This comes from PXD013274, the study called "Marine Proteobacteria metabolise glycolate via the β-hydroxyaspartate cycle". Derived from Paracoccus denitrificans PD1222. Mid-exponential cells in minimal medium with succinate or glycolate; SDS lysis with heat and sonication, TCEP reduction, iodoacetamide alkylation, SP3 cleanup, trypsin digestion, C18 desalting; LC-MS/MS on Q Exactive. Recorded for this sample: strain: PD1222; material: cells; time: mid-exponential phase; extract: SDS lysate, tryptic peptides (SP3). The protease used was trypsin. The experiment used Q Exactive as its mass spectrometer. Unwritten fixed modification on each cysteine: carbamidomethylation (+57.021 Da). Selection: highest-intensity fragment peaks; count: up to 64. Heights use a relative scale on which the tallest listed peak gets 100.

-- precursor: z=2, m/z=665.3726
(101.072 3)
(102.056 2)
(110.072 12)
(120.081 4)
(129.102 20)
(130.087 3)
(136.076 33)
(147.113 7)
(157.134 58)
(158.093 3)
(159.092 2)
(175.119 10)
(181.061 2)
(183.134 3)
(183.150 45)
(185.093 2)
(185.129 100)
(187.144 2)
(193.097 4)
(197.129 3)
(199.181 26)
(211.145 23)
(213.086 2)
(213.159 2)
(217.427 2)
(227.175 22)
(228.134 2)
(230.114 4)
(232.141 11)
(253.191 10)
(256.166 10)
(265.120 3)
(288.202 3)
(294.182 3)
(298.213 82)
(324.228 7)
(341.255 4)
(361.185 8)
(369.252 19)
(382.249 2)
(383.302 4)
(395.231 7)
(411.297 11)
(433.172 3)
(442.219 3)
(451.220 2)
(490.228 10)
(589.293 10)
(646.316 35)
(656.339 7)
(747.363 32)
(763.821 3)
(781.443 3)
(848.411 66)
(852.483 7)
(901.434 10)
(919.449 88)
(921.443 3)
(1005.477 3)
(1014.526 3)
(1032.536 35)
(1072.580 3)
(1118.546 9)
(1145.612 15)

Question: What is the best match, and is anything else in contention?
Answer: AILLATTGVEEGR [firm, 99%]

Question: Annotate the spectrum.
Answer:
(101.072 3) ?
(102.056 2) imm E
(110.072 12) ?
(120.081 4) ?
(129.102 20) ?
(130.087 3) ?
(136.076 33) ?
(147.113 7) ?
(157.134 58) a2
(158.093 3) y1-NH3
(159.092 2) ?
(175.119 10) y1
(181.061 2) ?
(183.134 3) ?
(183.150 45) ?
(185.093 2) ?
(185.129 100) b2
(187.144 2) ?
(193.097 4) ?
(197.129 3) ?
(199.181 26) int IL-CO
(211.145 23) ?
(213.086 2) ?
(213.159 2) ?
(217.427 2) ?
(227.175 22) int IL
(228.134 2) ?
(230.114 4) ?
(232.141 11) y2
(253.191 10) ?
(256.166 10) ?
(265.120 3) ?
(288.202 3) ?
(294.182 3) ?
(298.213 82) b3
(324.228 7) ?
(341.255 4) ?
(361.185 8) y3
(369.252 19) ?
(382.249 2) ?
(383.302 4) a4
(395.231 7) ?
(411.297 11) b4
(433.172 3) ?
(442.219 3) ?
(451.220 2) y9-H2O^2
(490.228 10) y4
(589.293 10) y5
(646.316 35) y6
(656.339 7) ?
(747.363 32) y7
(763.821 3) ?
(781.443 3) ?
(848.411 66) y8
(852.483 7) ?
(901.434 10) y9-H2O
(919.449 88) y9
(921.443 3) ?
(1005.477 3) ?
(1014.526 3) y10-H2O
(1032.536 35) y10
(1072.580 3) ?
(1118.546 9) ?
(1145.612 15) y11

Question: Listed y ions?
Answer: y1, y2, y3, y4, y5, y6, y7, y8, y9, y10 and y11.

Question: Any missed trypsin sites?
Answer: There are none.

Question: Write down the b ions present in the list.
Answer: b2, b3 and b4.

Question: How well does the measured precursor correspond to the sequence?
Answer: By calculation the m/z is 665.3723, which means an error of +0.5 ppm.